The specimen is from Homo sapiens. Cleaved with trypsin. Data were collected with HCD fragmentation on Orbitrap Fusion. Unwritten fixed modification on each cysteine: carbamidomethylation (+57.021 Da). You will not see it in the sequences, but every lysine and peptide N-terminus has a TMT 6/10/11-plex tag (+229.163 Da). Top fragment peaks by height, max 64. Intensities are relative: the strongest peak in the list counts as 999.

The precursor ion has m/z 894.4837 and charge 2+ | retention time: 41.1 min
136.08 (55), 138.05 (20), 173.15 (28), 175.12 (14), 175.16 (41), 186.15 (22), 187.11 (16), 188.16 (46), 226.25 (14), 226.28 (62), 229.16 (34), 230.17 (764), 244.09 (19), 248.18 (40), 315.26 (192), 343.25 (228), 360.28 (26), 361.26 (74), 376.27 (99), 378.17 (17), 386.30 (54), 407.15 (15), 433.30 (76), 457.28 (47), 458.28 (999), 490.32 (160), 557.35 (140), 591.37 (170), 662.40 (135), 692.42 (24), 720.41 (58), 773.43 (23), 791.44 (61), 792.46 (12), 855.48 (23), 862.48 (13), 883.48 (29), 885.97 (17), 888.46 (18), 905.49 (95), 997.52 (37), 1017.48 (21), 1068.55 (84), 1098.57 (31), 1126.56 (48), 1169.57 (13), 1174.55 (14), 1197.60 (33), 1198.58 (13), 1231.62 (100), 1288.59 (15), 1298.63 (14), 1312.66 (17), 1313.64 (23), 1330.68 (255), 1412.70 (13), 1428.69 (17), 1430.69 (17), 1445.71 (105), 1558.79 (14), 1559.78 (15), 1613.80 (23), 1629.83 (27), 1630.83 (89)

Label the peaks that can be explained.
136.08 immonium Y
230.17 tag ion
244.09 int(NE)
315.26 a1
343.25 b1
376.27 y1
378.17 int(S[Formyl]VY)
407.15 int(YNE)
433.30 y2
458.28 b2
490.32 y3
557.35 b3
591.37 y4
662.40 y5
692.42 a4
720.41 b4
773.43 y6-H2O
791.44 y6
855.48 a5
883.48 b5
885.97 parent-NH3++
888.46 y7-NH3
905.49 y7
997.52 b6
1068.55 y8
1098.57 a7
1126.56 b7
1197.60 b8
1231.62 y9
1312.66 y10-H2O
1330.68 y10
1412.70 b11
1428.69 y11-NH3
1445.71 y11

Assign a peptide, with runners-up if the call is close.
{"IS[Formyl]VYYNEATGGK": "good, 90%"}

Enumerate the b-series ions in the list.
b1, b2, b3, b4, b5, b6, b7, b8 and b11.

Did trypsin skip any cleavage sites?
No missed sites.

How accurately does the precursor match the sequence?
Expected m/z 894.4826; deviation +1.2 ppm.

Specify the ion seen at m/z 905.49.
The annotation at m/z 905.49 is y7, which stands for the last 7 residues (NEATGGK), charge 1+.